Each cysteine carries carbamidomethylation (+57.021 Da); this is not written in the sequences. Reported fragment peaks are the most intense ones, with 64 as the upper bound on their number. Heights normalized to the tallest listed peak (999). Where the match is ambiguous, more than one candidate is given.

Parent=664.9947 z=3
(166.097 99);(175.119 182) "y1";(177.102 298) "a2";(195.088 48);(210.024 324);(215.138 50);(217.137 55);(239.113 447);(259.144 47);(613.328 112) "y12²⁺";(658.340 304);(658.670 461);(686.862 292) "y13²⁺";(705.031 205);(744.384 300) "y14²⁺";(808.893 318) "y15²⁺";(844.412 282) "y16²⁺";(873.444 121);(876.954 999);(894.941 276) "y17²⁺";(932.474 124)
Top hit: GFTAEDFAFSHPGGALGRR
Conf.: 0.90
Molecular formula: C89H129N27O26; Monoisotopic mass: 1991.9602 Da; Mass error: +1.0 ppm; Explained intensity: 39%; Bonds covered: 7 of 18; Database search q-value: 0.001; From protein: Arabinose 5-phosphate isomerase (kdsD, Q88P95); Position in protein: 178-196; Residues whose order the peaks leave open: G1-F2, A8-R18

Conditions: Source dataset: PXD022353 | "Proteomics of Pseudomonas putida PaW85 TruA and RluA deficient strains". Source species: Pseudomonas putida KT2440. Recorded for this sample: strain: PaW85 (KT2440 isogenic); material: whole cells; genotype: rluA deletion; medium: M9 glucose + casamino acids; time: mid-log phase. enzyme=trypsin. The measurements were made on LTQ Orbitrap XL.